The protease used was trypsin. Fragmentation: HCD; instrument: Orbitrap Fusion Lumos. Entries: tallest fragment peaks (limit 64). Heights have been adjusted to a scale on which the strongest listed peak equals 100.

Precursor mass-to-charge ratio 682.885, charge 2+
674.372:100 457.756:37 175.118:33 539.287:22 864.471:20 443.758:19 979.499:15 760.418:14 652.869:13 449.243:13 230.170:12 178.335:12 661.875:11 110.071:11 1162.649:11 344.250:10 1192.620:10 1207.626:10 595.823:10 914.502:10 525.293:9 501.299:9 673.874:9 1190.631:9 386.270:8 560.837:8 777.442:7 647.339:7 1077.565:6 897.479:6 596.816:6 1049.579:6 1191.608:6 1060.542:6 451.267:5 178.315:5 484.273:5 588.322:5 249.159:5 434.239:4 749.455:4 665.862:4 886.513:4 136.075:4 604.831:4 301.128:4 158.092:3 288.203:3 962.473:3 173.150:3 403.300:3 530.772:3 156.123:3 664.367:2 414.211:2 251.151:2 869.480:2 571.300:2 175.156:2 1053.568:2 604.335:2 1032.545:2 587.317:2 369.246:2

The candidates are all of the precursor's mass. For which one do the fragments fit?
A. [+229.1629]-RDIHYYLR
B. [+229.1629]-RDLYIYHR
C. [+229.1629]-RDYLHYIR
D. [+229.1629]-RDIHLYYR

Answer C: [+229.1629]-RDYLHYIR. The number of matched b and y ions is 13 for A, 9 for B, 15 for C and 7 for D.

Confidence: 99%
What each peak is: y1 at 175.118; y2 at 288.203; y3 at 451.267; y4 at 588.322; y6 at 864.471; y7 at 979.499; b1 at 386.270; b2 at 501.299; b3 at 664.367; b4 at 777.442; b5 at 914.502; b5++ at 457.756; b6 at 1077.565; b6++ at 539.287; b7++ at 595.823; y1-NH3 at 158.092; y3-NH3 at 434.239; y4-NH3 at 571.300; y7-NH3 at 962.473; b2-NH3 at 484.273; b3-NH3 at 647.339; b4-NH3 at 760.418; b5-NH3 at 897.479; b5-NH3++ at 449.243; b6-NH3 at 1060.542; b6-NH3++ at 530.772; b7-NH3++ at 587.317; a5 at 886.513; precursor-H2O++ at 673.874; precursor-NH3++ at 674.372; internal LH at 251.151; internal HY at 301.128; internal YLH at 414.211; Imm-H at 110.071; Imm-Y at 136.075; intact tag at 230.170